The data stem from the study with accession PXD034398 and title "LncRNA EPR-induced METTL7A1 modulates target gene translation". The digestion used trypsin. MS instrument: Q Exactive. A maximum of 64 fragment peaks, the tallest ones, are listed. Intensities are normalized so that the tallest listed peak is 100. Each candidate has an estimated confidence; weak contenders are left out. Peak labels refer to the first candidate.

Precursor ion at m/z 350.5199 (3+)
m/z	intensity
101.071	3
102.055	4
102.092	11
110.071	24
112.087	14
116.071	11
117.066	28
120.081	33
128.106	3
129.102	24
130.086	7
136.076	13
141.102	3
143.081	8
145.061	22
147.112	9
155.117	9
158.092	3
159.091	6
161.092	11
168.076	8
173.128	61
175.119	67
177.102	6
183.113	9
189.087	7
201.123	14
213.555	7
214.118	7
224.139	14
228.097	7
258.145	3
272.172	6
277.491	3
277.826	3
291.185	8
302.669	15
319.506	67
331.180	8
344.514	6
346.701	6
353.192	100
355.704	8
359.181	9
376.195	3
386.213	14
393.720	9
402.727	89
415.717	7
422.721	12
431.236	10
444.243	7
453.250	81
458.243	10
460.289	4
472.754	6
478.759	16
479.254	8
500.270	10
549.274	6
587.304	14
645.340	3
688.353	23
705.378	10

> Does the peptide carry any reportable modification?
Negative.

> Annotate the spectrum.
y1 175.119
y4++ 302.669
y5 705.378
y5++ 353.192
y6++ 402.727
y7++ 453.250
b2 145.061
y1-NH3 158.092
y3-NH3 500.270
y4-NH3 587.304
y5-NH3 688.353
y6-H2O++ 393.720
y7-H2O++ 444.243
b3-H2O 228.097
a2 117.066
p-H2O+++ 344.514
internal ST-CO 161.092
internal TV-CO 173.128
internal TV-H2O 183.113
internal ST 189.087
internal TV 201.123
imm. R-NH3 112.087
imm. W 159.091

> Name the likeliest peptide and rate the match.
* GSTVTSWRR (99%)

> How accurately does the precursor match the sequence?
Calc. m/z 350.5211, error -3.3 ppm.

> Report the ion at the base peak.
The peak at m/z 353.192 is y5++: the last 5 residues (TSWRR), charge 2+.